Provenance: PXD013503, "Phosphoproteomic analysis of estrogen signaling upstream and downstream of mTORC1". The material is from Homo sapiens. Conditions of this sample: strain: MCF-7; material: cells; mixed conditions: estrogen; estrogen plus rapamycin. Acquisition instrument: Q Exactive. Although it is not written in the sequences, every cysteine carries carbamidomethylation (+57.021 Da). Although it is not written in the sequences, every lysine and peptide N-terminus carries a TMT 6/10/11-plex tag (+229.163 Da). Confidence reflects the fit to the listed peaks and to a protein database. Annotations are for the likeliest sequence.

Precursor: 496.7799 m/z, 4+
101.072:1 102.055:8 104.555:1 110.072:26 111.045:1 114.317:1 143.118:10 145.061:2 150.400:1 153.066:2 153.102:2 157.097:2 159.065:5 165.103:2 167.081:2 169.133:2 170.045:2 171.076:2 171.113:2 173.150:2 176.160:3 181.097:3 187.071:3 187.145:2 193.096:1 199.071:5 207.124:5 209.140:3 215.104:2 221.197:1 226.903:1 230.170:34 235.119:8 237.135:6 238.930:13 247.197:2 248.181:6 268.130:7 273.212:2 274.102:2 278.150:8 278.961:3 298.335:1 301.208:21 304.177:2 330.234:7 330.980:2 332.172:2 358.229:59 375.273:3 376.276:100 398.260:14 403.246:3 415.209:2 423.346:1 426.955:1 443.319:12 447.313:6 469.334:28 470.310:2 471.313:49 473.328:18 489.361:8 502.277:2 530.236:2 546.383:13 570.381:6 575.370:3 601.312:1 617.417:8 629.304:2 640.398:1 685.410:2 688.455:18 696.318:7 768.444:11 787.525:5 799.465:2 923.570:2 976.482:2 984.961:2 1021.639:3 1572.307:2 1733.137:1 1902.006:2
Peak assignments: 376.276 = y1 | 489.361 = y2 | 546.383 = y3 | 617.417 = y4 | 688.455 = y5 | 787.525 = y6 | 1021.639 = y8 | 358.229 = b1 | 471.313 = b2 | 570.381 = b3 | 685.410 = b4 | 768.444 = b5-H3PO4 | 330.234 = a1 | 443.319 = a2 | 143.118 = internal VA-CO | 171.113 = internal VA | 207.124 = internal PH-CO | 209.140 = internal HV-CO | 215.104 = internal VD | 235.119 = internal PH | 237.135 = internal HV | 332.172 = internal PPH | 502.277 = internal PPHVA | 101.072 = imm(Q) | 110.072 = imm(H) | 230.170 = intact tag
Best match: QIVDT(ph)PPHVAAGLK (confidence 99%)
Monoisotopic mass: 1983.0960 Da; Share of listed intensity explained: 63%; Backbone bonds with an ion: 11 of 13; Observed mass: 1983.090 Da